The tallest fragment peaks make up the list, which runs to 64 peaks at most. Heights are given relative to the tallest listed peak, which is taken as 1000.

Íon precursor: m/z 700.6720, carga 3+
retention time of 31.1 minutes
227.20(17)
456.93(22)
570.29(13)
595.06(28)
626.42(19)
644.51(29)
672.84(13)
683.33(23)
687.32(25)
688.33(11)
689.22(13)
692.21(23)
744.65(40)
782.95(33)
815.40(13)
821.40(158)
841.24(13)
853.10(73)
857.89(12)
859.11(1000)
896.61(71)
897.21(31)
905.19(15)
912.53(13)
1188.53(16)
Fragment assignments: 1188.53 is y11, 595.06 is y11^2, 687.32 is b6, 912.53 is b8 +PQ, 456.93 is b8^2, 688.33 is b6 iso1
Candidates, best first: {"RKEASDPQPEEADGGLKSW": 0.60, "something unlisted": 0.40}

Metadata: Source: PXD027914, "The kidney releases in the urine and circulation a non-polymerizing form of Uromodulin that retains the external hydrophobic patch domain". Source species: Homo sapiens. Sample conditions: method: Orbitrap Fusion Lumos, chymotrypsin digest, CID. Protein cleavage by chymotrypsin. MS/MS fragmentation: CID. Fragment m/z values are accurate only to about 0.5.